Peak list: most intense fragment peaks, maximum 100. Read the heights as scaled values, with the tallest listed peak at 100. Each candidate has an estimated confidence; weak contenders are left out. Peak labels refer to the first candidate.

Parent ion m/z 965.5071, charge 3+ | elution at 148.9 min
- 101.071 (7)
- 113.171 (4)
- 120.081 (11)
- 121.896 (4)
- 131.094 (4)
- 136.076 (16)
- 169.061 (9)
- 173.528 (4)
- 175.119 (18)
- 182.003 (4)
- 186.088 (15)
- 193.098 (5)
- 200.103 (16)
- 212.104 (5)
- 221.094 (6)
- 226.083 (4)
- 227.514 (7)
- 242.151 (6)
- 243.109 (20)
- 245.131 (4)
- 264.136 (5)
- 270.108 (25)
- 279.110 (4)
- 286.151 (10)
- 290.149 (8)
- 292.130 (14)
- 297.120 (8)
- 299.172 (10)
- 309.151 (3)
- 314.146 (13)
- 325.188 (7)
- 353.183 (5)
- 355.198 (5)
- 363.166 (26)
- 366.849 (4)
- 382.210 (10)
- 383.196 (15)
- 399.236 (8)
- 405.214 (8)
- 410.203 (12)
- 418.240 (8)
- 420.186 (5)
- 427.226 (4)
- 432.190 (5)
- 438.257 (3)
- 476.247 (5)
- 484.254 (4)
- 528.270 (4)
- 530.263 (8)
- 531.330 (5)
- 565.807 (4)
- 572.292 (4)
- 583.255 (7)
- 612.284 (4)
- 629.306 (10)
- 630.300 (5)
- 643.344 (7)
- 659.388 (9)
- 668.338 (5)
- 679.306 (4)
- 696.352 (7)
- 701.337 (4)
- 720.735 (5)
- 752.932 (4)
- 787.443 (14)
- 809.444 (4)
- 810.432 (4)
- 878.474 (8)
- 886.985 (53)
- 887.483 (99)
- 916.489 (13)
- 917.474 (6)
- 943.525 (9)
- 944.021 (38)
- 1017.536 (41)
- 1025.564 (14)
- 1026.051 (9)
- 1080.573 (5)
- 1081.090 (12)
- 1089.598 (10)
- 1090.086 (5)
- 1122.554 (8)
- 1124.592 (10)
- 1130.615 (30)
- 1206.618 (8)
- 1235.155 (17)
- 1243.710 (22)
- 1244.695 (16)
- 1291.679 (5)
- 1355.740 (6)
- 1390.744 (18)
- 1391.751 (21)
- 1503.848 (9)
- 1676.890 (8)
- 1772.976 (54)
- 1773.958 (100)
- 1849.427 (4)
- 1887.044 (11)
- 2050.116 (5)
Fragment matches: 175.12 is y1, 290.15 is y2, 418.24 is y3, 531.33 is y4, 659.39 is y5, 787.44 is y6, 916.49 is y7, 1017.54 is y8, 1130.62 is y9, 565.81 is y9^2+, 1243.71 is y10, 1390.74 is y11, 1503.85 is y12, 1772.98 is y15, 886.99 is y15^2+, 943.53 is y16^2+, 1124.59 is y19^2+, 186.09 is b2, 243.11 is b3, 314.15 is b4, 427.23 is b5, 484.25 is b6, 1122.55 is b11, 878.47 is y15-NH3^2+, 1080.57 is y18-NH3^2+, 169.06 is b2-NH3, 226.08 is b3-NH3, 297.12 is b4-NH3, 410.20 is b5-NH3, 629.31 is b7-H2O, 630.30 is b7-NH3, 701.34 is b8-NH3, 286.15 is a4, 399.24 is a5, 193.10 is int. GY-CO, 200.10 is int. AQ, 221.09 is int. GY, 242.15 is int. QL, 264.14 is int. QY-CO, 270.11 is int. PGD, 292.13 is int. QY, 299.17 is int. GALG, 363.17 is int. YAQ, 383.20 is int. LPGD, 405.21 is int. QYL, 420.19 is int. GYAQ, 530.26 is int. PGDIF, 643.34 is int. PGDIFL, 101.07 is imm. Q, 120.08 is imm. F, 136.08 is imm. Y, 887.48 is y15^2+ iso1, 1391.75 is y11 iso1
Sequences that fit:
1) GQGALGYAQYLPGDIFLLTEQQLKDR	0.99
Modified residues: none
Elemental formula: C131H204N34O40
Error: +0.7 ppm
Matched intensity: 65%
Bond coverage: 20 of 25
Source protein: Mitochondrial inner membrane m-AAA protease component YTA12 (YTA12, P40341)
Organism: Saccharomyces cerevisiae
Neutral mass: 2893.499 Da

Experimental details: The analysed material came from Saccharomyces cerevisiae. Recorded for this sample: material: mitochondria. Protease: trypsin. Spectrometer: Orbitrap Exploris 480.